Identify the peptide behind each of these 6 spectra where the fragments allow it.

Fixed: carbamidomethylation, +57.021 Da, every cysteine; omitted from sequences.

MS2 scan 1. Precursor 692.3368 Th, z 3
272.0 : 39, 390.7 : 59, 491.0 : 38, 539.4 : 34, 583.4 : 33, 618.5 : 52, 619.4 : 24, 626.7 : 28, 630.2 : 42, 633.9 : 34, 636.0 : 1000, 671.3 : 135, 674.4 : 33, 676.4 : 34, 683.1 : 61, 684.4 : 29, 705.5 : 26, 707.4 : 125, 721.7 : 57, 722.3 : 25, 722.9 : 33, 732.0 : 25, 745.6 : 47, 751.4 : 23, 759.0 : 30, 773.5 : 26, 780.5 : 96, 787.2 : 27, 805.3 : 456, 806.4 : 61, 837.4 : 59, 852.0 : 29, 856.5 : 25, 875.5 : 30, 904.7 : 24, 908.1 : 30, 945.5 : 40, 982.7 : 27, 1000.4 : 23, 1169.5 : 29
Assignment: GTS[Phospho]PPLTAPPPAGAPAPGGEPR, leaning; GT[Phospho]SPPLTAPPPAGAPAPGGEPR, doubtful
These differ only in where the modification sits.
Identified fragments for the leading candidate:
  272.0 y2
  780.5 y8
  390.7 y8(2+)
  636.0 y14(2+)
  671.3 y15(2+)
  721.7 y16(2+)
  875.5 y19(2+)
  805.3 b8
  707.4 b8-H3PO4
  787.2 b8-H2O
  806.4 b8 isotope

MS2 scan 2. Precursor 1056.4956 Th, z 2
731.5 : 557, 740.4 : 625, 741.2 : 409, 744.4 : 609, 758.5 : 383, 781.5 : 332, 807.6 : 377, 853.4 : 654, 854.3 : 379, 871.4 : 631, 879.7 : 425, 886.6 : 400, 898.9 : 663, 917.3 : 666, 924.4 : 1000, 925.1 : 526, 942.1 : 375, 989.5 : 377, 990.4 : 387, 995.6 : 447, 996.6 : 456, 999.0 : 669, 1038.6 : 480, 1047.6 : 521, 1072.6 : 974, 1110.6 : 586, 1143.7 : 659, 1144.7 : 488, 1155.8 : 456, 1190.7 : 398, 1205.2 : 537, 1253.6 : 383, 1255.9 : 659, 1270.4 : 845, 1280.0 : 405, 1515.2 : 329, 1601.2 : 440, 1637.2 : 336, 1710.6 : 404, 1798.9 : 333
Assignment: S[Phospho]EGGTSEQLAADAAATVAALAK, fairly confident
Modifications: phosphorylation on S1; Theoretical neutral mass: 2110.9784 Da; Matched intensity: 23%
Identified fragments:
  744.4 y8
  886.6 y10
  1072.6 y12
  1143.7 y13
  1710.6 b18
  871.4 b9-H3PO4
  1047.6 parent-H2O(2+)
  1144.7 y13 isotope

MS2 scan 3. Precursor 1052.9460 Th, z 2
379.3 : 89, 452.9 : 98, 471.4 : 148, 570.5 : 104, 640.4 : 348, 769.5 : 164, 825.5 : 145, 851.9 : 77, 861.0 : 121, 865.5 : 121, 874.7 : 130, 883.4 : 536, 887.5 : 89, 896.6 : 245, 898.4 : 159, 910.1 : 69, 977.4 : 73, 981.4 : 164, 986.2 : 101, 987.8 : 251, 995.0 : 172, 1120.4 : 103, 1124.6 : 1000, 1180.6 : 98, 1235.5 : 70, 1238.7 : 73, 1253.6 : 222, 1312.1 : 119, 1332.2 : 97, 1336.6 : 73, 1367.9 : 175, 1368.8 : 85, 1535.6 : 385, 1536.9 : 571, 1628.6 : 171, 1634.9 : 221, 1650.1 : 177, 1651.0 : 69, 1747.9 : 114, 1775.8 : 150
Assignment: SQAAIVS[Phospho]DEPEEEGGFFGR, confident
Modifications: phosphorylation on S7; Theoretical neutral mass: 2103.8786 Da; Matched intensity: 82%; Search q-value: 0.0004
Identified fragments:
  379.3 y3
  640.4 y6
  769.5 y7
  898.4 y8
  1124.6 y10
  1253.6 y11
  1535.6 y13
  1634.9 y14
  1747.9 y15
  874.7 y15(2+)
  910.1 y16(2+)
  471.4 b5
  570.5 b6
  981.4 b9
  1336.6 b12
  1235.5 y11-H2O
  1536.9 y14-H3PO4
  1650.1 y15-H3PO4
  825.5 y15-H3PO4(2+)
  865.5 y15-H2O(2+)
  861.0 y16-H3PO4(2+)
  896.6 y17-H3PO4(2+)
  883.4 b9-H3PO4
  1238.7 b12-H3PO4
  1367.9 b13-H3PO4
  1628.6 b16-H3PO4
  1775.8 b17-H3PO4
  1651.0 y15-H3PO4 isotope

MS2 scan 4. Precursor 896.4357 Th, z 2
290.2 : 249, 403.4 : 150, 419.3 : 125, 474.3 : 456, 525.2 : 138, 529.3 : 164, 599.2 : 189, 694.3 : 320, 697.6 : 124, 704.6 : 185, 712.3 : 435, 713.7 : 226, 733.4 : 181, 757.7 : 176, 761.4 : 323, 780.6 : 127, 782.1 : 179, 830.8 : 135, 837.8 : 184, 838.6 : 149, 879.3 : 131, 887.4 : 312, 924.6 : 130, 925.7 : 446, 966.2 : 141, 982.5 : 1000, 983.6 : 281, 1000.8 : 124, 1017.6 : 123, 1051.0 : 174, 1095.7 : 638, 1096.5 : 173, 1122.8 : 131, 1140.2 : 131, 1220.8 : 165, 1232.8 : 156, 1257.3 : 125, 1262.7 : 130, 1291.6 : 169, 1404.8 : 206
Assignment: TAGGGS[Phospho]ADLGPAGLLALDR, fairly confident; T[Phospho]AGGGSADLGPAGLLALDR, doubtful
These differ only in where the modification sits.
Modifications: phosphorylation on S6; Theoretical neutral mass: 1790.8564 Da; Matched intensity: 61%
Identified fragments for the leading candidate:
  290.2 y2
  403.4 y3
  474.3 y4
  757.7 y7
  925.7 y9
  982.5 y10
  1095.7 y11
  782.1 y16(2+)
  704.6 y15-H3PO4(2+)
  761.4 y17-H3PO4(2+)
  599.2 b8-H3PO4
  712.3 b9-H3PO4
  1220.8 b15-H3PO4
  1291.6 b16-H3PO4
  1404.8 b17-H3PO4
  887.4 parent-H2O(2+)
  983.6 y10 isotope

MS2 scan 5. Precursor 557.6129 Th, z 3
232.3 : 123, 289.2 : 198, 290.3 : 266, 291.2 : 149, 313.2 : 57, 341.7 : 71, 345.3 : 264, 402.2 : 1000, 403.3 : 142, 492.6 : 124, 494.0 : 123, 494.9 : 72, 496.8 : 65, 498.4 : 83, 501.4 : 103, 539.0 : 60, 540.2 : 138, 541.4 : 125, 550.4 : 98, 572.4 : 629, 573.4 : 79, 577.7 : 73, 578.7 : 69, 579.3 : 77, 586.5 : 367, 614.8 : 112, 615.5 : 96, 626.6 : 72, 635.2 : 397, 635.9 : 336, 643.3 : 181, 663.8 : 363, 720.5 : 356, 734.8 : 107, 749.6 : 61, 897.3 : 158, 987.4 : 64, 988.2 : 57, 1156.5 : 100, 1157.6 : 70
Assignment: FSQVAS[Phospho]AGSLAGLGLGR, tentative; FS[Phospho]QVASAGSLAGLGLGR, doubtful
These differ only in where the modification sits.
Identified fragments for the leading candidate:
  232.3 y2
  345.3 y3
  402.2 y4
  572.4 y6
  643.3 y7
  550.4 b11(2+)
  1156.5 b12
  635.2 b13(2+)
  663.8 b14(2+)
  720.5 b15(2+)
  498.4 y5-NH3
  897.3 b9-H2O
  501.4 b11-H3PO4(2+)
  541.4 b11-H2O(2+)
  586.5 b13-H3PO4(2+)
  614.8 b14-H3PO4(2+)
  403.3 y4 isotope
  573.4 y6 isotope
  1157.6 b12 isotope

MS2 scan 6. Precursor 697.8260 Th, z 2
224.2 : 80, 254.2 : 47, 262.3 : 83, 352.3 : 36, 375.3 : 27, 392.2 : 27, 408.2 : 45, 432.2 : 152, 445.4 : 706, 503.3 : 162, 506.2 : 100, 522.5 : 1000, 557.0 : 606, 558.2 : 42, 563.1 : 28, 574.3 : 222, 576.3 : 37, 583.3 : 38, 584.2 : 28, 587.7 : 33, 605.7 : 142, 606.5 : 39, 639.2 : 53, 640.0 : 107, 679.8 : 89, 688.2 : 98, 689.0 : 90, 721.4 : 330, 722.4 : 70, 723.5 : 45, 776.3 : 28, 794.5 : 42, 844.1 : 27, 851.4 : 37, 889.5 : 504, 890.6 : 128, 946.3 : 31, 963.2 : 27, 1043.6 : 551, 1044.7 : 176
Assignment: SPS[Phospho]PGPAFAAGISR, fairly confident; S[Phospho]PSPGPAFAAGISR, doubtful
These differ only in where the modification sits.
Modifications: phosphorylation on S3; Theoretical neutral mass: 1393.6391 Da; Matched intensity: 84%; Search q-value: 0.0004
Identified fragments for the leading candidate:
  262.3 y2
  375.3 y3
  432.2 y4
  503.3 y5
  574.3 y6
  721.4 y7
  889.5 y9
  445.4 y9(2+)
  1043.6 y11
  522.5 y11(2+)
  506.2 b5
  557.0 y12-H3PO4(2+)
  254.2 b3-H3PO4
  408.2 b5-H3PO4
  576.3 b7-H3PO4
  794.5 b9-H3PO4
  605.7 y12(2+) or y13-H3PO4(2+)
  722.4 y7 isotope
  890.6 y9 isotope
  1044.7 y11 isotope

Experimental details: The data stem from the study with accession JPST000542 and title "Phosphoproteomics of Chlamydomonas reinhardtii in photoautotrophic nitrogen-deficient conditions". Phosphopeptide-enriched digests of Chlamydomonas cells analysed by LC-MS/MS on an LTQ Orbitrap. The protease here was trypsin. Data were collected on LTQ Orbitrap. Fragment masses are of low resolution, good to about 0.5 m/z.